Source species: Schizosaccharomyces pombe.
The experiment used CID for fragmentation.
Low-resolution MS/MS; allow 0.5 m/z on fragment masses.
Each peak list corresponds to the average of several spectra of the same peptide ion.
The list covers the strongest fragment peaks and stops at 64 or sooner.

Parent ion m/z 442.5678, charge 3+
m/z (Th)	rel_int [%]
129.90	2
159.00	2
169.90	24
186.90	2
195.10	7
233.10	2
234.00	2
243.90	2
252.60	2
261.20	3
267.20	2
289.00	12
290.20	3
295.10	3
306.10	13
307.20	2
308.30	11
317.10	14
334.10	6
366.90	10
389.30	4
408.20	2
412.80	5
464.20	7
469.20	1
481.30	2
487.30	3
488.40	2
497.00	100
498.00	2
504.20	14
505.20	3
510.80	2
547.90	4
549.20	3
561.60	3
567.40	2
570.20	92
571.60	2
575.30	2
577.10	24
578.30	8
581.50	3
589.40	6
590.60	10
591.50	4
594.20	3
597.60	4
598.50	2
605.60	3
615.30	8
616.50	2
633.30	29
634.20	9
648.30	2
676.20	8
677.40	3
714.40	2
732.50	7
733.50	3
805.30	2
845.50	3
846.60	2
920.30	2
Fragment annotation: {"389.30": "y3", "504.20": "y4", "633.30": "y5", "317.10": "y5 2+", "732.50": "y6", "366.90": "y6 2+", "845.50": "y7", "497.00": "y8 2+", "570.20": "y9 2+", "334.10": "b2", "594.20": "b4", "590.60": "b9 2+", "308.30": "y5-H2O 2+", "306.10": "a2", "505.20": "y4 isotope", "634.20": "y5 isotope", "733.50": "y6 isotope"}
Likeliest peptide: WFFLVEDNKK
Est. probability: 99%
Modifications: none
Calculated monoisotopic mass: 1324.6816 Da
Matched intensity: 63%
Protein: Uncharacterized protein C8F11.08c (SPAC8F11.08c, Q9UT29)
Location: 365-374
Organism: Schizosaccharomyces pombe
Order not fixed by the main ion series: N8-K9